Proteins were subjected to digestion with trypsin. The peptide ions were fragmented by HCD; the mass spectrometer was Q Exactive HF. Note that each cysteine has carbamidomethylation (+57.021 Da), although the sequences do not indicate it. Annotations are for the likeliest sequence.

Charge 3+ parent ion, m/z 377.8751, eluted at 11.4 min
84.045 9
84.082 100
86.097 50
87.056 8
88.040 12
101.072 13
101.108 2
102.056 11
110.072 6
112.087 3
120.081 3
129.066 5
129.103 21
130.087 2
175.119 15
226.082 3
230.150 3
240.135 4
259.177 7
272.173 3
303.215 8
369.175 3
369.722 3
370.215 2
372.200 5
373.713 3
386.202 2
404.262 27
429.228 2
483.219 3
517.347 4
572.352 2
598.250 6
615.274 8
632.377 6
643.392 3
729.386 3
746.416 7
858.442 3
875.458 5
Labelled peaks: 84.082 is K-NH3 immonium, 86.097 is L/I immonium, 404.262 is y3+, 175.119 is y1+, 101.072 is internal GA-CO, 88.040 is D immonium, 102.056 is E immonium, 84.045 is E-H2O immonium, 615.274 is b6+, 303.215 is y2+, 87.056 is N immonium, 746.416 is y6+, 259.177 is y4++, 598.250 is b6-NH3+, 632.377 is y5+, 129.066 is internal GA, 372.200 is parent-NH3+++, 875.458 is y7+, 240.135 is b3-NH3+, 517.347 is y4+, 112.087 is R-NH3 immonium, 369.175 is b4-NH3+, 373.713 is y6++, 483.219 is b5-NH3+, 230.150 is internal TK, 729.386 is y6-NH3+, 386.202 is b4+, 429.228 is y7-H2O++, 101.108 is a1+
Sequence: KGAENDLTKR
Confidence: secure, 99%
Modifications: none; Elemental formula: C46H82N16O17; Monoisotopic mass: 1130.6044 Da; Measured neutral mass: 1130.603 Da; Residues whose order the peaks leave open: K1-A3